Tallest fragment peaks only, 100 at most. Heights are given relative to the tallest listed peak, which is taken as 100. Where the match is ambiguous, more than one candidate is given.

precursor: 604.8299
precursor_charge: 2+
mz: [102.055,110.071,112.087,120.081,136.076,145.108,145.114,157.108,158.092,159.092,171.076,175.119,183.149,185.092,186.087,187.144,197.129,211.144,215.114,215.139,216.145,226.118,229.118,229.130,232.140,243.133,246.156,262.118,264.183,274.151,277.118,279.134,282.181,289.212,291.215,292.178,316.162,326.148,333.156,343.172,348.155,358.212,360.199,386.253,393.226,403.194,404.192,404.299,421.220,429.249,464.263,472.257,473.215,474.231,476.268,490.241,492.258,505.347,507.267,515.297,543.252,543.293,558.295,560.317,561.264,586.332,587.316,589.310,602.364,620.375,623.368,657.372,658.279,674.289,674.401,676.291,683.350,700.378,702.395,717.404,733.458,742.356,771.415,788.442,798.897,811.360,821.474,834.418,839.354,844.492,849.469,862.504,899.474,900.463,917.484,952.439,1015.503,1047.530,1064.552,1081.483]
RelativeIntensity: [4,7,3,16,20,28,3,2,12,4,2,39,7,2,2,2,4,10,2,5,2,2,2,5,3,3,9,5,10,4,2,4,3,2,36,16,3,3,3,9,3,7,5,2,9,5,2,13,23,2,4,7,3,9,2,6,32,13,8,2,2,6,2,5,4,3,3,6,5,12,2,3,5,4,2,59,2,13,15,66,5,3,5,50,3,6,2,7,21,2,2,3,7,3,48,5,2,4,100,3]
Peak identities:
m/z 175.119: y1
m/z 246.156: y2
m/z 360.199: y3
m/z 507.267: y4
m/z 717.404: y6
m/z 788.442: y7
m/z 917.484: y8
m/z 292.178: b1
m/z 421.220: b2
m/z 492.258: b3
m/z 589.310: b4
m/z 702.395: b5
m/z 849.469: b6
m/z 157.108: y1-H2O
m/z 158.092: y1-NH3
m/z 229.130: y2-NH3
m/z 343.172: y3-NH3
m/z 490.241: y4-NH3
m/z 700.378: y6-NH3
m/z 771.415: y7-NH3
m/z 899.474: y8-H2O
m/z 900.463: y8-NH3
m/z 264.183: a1
m/z 393.226: a2
m/z 464.263: a3
m/z 674.401: a5
m/z 183.149: PL-CO internal
m/z 186.087: NA internal
m/z 211.144: PL internal
m/z 262.118: FN internal
m/z 282.181: APL internal
m/z 333.156: FNA internal
m/z 358.212: PLF internal
m/z 429.249: APLF internal
m/z 472.257: PLFN internal
m/z 543.293: PLFNA internal
m/z 102.055: imm E
m/z 112.087: imm R-NH3
m/z 120.081: imm F
m/z 145.108: cleaved tag
Putative peptide: (itraq4)-FEAPLFNAR
Match confidence: secure, 99%
Competing matches: n/a
Formula: C54[13C]3H85N14[15N]O14
Precursor error: -1.6 ppm
Explained intensity: 53%
Protein: NADH-ubiquinone oxidoreductase 75 kDa subunit, mitochondrial (Ndufs1, Q91VD9)
Species: Mus musculus
Order not shown by the fragments: none

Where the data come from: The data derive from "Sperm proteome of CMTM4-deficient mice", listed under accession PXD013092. Sample: Mus musculus. Experimental condition: material: sperm; itraq mix: Cmtm4 knockout and wild type. The protease used was trypsin. Instrument: Q Exactive.